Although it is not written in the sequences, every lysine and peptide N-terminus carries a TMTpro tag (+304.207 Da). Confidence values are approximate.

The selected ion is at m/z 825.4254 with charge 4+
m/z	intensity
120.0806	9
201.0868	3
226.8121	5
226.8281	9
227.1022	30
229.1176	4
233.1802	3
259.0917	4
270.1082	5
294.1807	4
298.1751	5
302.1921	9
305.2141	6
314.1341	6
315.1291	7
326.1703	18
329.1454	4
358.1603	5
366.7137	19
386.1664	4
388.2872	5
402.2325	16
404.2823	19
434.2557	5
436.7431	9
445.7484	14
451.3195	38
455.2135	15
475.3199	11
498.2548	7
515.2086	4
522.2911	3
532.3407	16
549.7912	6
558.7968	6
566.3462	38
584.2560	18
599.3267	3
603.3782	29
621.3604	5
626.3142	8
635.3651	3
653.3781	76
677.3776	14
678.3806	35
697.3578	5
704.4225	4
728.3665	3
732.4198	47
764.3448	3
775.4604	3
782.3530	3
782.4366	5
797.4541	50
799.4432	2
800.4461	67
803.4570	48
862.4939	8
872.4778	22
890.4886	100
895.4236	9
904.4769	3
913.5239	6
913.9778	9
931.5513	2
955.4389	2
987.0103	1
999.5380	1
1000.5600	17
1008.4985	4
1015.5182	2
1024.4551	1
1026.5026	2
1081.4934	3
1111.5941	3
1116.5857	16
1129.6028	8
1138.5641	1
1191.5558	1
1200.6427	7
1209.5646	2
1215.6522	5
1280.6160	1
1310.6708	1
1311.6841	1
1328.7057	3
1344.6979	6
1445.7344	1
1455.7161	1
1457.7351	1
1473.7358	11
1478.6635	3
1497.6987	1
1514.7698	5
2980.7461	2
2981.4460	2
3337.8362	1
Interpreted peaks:
120.08 → immonium F
201.09 → int AE
227.10 → int PE
229.12 → int EV
259.09 → int EE
305.21 → tag ion
314.13 → int SPE
315.13 → int GEQ
326.17 → int PEV
329.15 → int EQA
358.16 → int EVE
386.17 → int GEQA
404.28 → b1
451.32 → y1
455.21 → int PEVE
475.32 → b2
498.25 → int PTIGE
532.34 → b3
566.35 → y2
584.26 → int PEVEE
603.38 → b4
626.31 → int PTIGEQ
635.37 → y3-H2O
653.38 → y3
704.42 → a5
732.42 → b5
775.46 → a6
782.44 → y4-H2O
800.45 → y4
803.46 → b6
862.49 → a7
872.48 → b7-H2O
890.49 → b7
904.48 → y14-H2O++
913.52 → y5
1000.56 → y6
1111.59 → y7-H2O
1116.59 → b9
1129.60 → y7
1200.64 → y8
1215.65 → b10
1311.68 → y9-NH3
1328.71 → y9
1344.70 → b11
1445.73 → a12
1455.72 → b12-H2O
1457.74 → y10
1473.74 → b12
1514.77 → y11
Top candidate: VAGAEASPEVEEPTIGEQAESLFSDK
Reliability: very strong
Mods: only the fixed ones
Formula: C131[13C]14H230N30[15N]4O52
Calculated monoisotopic mass: 3297.6749 Da
Explained intensity: 72%
Bonds covered: 22 of 25
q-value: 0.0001
Measured neutral mass: 3297.672 Da
Residues the ladder does not order: P8-E9, P13-I15

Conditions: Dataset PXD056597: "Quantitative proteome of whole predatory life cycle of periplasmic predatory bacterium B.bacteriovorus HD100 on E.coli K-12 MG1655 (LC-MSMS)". Biological source: Bdellovibrio bacteriovorus HD100. Sample conditions: strain: HD100 and K-12 MG1655; material: cell pellet; genotype: wild type; medium: Ca/HEPES buffer. Digestion of the proteins employed trypsin. Run on Orbitrap Fusion Lumos.